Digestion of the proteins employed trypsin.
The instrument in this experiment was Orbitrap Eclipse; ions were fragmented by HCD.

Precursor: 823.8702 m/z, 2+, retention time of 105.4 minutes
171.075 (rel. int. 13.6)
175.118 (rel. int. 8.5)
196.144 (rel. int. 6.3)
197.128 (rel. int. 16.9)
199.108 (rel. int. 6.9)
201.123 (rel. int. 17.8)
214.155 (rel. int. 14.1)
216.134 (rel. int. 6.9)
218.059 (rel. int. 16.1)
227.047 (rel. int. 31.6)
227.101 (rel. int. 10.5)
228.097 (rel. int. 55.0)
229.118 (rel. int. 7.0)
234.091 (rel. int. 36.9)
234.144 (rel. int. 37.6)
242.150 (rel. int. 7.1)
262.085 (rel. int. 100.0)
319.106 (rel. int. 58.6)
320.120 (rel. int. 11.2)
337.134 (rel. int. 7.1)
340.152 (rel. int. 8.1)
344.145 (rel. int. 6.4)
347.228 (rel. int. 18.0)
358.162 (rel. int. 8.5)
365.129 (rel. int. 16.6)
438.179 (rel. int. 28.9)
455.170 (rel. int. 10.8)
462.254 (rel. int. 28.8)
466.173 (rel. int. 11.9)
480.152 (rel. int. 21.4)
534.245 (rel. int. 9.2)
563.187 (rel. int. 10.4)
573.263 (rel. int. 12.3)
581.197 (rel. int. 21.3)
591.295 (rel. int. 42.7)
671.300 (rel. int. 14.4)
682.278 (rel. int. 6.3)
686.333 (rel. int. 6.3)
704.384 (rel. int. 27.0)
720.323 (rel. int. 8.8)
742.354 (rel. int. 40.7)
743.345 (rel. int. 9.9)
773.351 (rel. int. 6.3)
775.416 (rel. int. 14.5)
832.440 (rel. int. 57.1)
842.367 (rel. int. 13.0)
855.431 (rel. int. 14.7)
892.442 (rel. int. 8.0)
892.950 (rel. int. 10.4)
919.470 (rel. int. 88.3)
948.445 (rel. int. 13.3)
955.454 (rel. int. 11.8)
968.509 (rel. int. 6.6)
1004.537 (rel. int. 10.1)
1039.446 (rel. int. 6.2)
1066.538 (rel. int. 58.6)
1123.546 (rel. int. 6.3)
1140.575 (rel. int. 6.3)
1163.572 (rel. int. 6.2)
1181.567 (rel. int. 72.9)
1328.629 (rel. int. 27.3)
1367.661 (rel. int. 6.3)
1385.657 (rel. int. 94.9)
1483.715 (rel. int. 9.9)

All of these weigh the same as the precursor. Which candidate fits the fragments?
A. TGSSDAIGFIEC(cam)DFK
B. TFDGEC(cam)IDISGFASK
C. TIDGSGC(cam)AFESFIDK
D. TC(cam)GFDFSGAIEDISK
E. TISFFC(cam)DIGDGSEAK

Selected: D, TC(cam)GFDFSGAIEDISK. Counting the matched b and y ions gives 1 for A, 2 for B, 1 for C, 17 for D and 1 for E.

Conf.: secure
Peak assignments: 262.085 is b2 | 1385.657 is y13 | 919.470 is y9 | 1181.567 is y11 | 319.106 is b3 | 1066.538 is y10 | 832.440 is y8 | 591.295 is y5 | 234.144 is y2 | 234.091 is a2 | 438.179 is a4 | 462.254 is y4 | 1328.629 is y12 | 704.384 is y6 | 480.152 is int C(cam)GFD | 581.197 is b5 | 347.228 is y3 | 201.123 is int IS | 365.129 is int C(cam)GF | 218.059 is int C(cam)G | 775.416 is y7 | 466.173 is b4 | 563.187 is b5-H2O | 358.162 is int IED | 340.152 is int IED-H2O | 242.150 is int GAI | 229.118 is int DI | 216.134 is y2-H2O | 773.351 is y14 2+